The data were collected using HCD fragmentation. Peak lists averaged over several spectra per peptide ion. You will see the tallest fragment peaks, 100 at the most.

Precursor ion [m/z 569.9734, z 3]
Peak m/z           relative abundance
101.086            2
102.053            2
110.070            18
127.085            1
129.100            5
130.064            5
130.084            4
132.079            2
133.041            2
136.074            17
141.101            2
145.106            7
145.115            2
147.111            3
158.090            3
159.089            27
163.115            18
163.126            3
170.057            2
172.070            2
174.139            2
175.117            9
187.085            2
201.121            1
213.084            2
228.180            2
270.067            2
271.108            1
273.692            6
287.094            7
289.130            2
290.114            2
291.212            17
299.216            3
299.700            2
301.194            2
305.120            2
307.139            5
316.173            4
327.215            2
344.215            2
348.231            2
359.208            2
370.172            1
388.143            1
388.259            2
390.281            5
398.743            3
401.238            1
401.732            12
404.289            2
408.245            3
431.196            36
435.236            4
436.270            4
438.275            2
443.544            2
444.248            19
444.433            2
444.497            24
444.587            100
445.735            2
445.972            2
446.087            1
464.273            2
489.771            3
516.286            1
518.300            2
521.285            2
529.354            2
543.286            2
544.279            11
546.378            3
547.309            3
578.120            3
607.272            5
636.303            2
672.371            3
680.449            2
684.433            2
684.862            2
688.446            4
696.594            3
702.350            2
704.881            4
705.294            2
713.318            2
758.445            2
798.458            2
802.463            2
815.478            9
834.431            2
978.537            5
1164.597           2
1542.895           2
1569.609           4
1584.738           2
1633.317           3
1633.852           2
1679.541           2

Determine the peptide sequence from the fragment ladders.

The precursor at m/z 569.9734, charge 3+, has a neutral mass of 1706.898 Da.

Stepping through the y ions from the C-terminus, beginning from water plus a proton (19.018):
y1 291.212: +272.194 = K(+144.10)
y2 390.281: +99.069 = V
y3 546.378: +156.097 = R
y5 758.445: +212.067 = a gap consistent with D + P
y6 815.478: +57.033 = G
y7 978.537: +163.059 = Y
y8 1164.597: +186.060 = W
Subtracting the last y ion from MH+: 543.31 = a gap, not read here

Starting from a proton (1.007), the b series reads from the N-terminus:
b2 316.173: +315.166 = a gap consistent with G + N, after taking off the terminal +144.10
b3 431.196: +115.023 = D
b4 544.279: +113.083 = L/I

The steps fix [gap 315.166]DLWYG[gap 212.067]RVK(+144.10), where a mass stands for residues that they leave open. Any L could be I.

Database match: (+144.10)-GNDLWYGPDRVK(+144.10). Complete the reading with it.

The gap of 315.166 is (+144.10)-GN, calculated 315.166.
The gap of 212.067 is PD, calculated 212.080.
The peptide's calculated mass is 1706.898 Da.

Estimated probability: 99%
Peak assignments:
m/z 431.20: b3
m/z 159.09: imm. W
m/z 136.07: imm. Y
m/z 291.21: y1
m/z 544.28: b4
m/z 815.48: y6
m/z 145.11: tag ion
m/z 273.69: y3^2+
m/z 978.54: y7
m/z 390.28: y2
m/z 316.17: b2
m/z 546.38: y3
m/z 489.77: y7^2+
m/z 408.25: y6^2+
m/z 529.35: y3-NH3
m/z 713.32: b5-NH3
m/z 174.14: a1
m/z 798.46: y6-NH3
m/z 1164.60: y8
m/z 758.45: y5
m/z 516.29: a4